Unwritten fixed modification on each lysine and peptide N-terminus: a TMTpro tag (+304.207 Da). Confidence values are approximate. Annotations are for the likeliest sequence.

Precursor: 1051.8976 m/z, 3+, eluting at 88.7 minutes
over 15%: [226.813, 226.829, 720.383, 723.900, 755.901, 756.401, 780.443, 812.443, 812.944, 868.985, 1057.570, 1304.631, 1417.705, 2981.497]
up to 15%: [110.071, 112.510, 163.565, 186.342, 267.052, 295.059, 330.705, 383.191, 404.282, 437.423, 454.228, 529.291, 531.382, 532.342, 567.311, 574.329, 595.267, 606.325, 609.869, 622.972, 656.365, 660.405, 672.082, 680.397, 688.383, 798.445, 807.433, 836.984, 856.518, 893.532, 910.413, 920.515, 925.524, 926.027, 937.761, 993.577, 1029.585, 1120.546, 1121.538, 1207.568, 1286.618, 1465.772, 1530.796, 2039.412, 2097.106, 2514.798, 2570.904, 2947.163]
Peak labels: y5 595.267; y8 +SVE 910.413; y10 +PI 1120.546; y11 +S 1207.568; y12 +P 1304.631; y13 +L 1417.705; y14 +L 1530.796; y20 2097.106; b1 +V 404.282; b2 +Q 532.342; b4 +QM[+15.9949] 807.433; b5 +I 920.515; b6 +H 1057.570; b6++ 529.291; b8++ +PG 606.325; b10++ +VE 720.383; b11++ +A 755.901; b12++ +L 812.443; b13++ +L 868.985; b14++ +L 925.524; y12-H2O 1286.618; b5-CH4SO 856.518; b6-CH4SO 993.577; a6 1029.585; int PGVE 383.191; int PGVEA 454.228; int PGVEAL 567.311; H immonium 110.071; b11++ iso1 756.401; b12++ iso1 812.944; b14++ iso1 926.027
Suggested sequence: VQQM[+15.9949]IHPGVEALLLPSPISVEMSAMR [99%]
Modified residues: oxidation on M4
Elemental formula: C132[13C]7H234N34[15N]2O40S3
Monoisotopic mass: 3152.6721 Da
Error: -0.3 ppm
Share of listed intensity explained: 63%
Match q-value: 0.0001
Neutral mass: 3152.671 Da
Order not shown by the fragments: Q3-M4, P7-G8, V9-E10, P17-I18, S19-E21, M22-R26

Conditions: The peptides result from digestion with trypsin. Which instrument? Orbitrap Fusion Lumos.